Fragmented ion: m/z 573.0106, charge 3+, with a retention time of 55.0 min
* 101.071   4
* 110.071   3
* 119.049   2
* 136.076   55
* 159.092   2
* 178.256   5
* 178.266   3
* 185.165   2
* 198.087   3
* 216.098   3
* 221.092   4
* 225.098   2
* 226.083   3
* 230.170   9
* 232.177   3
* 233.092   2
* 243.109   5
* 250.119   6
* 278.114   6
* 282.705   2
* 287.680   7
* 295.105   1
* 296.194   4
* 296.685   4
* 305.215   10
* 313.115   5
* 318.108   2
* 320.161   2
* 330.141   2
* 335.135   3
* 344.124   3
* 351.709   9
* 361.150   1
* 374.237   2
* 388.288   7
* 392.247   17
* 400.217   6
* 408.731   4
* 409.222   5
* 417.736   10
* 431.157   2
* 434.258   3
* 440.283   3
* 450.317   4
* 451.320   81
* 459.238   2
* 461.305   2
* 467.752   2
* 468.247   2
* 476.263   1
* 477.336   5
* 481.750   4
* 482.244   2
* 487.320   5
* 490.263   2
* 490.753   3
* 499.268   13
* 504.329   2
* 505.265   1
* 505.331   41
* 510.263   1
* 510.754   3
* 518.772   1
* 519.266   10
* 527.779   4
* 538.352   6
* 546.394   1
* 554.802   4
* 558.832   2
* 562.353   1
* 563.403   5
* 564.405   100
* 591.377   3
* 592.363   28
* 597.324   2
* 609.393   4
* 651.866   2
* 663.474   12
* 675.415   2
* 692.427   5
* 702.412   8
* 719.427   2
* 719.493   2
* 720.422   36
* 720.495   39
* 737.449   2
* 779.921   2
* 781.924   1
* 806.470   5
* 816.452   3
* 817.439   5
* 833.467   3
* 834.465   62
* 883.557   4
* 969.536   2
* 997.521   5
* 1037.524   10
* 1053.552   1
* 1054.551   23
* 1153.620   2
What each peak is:
451.320,y_1
564.405,y_2
282.705,y_2++
663.474,y_3
720.495,y_4
883.557,y_5
392.247,b_1
505.331,b_2
592.363,b_3
720.422,b_4
834.465,b_5
997.521,b_6
1054.551,b_7
1153.620,b_8
546.394,y_2-H2O
487.320,b_2-H2O
702.412,b_4-H2O
816.452,b_5-H2O
817.439,b_5-NH3
1037.524,b_7-NH3
477.336,a_2
692.427,a_4
806.470,a_5
969.536,a_6
198.087,internal SQ-H2O
216.098,internal SQ
221.092,internal YG
243.109,internal QN
250.119,internal NY-CO
278.114,internal NY
320.161,internal YGV
330.141,internal SQN
335.135,internal NYG
101.071,imm. Q
136.076,imm. Y
305.215,intact tag
Match: [TMTpro]-SLSQNYGVLK[TMTpro] 99%
Calculated monoisotopic mass: 1716.0067 Da | Error: +1.9 ppm | Bonds covered: 9 of 9 | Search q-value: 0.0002 | Protein's organism: Mus musculus | Order not fixed by the main ion series: none

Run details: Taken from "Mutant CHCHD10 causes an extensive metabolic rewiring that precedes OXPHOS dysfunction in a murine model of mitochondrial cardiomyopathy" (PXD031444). Sample source (organism): Mus musculus. Conditions of this sample: material: heart. The protease used was trypsin. Instrument used: Orbitrap Fusion Lumos. Fragmentation used: HCD.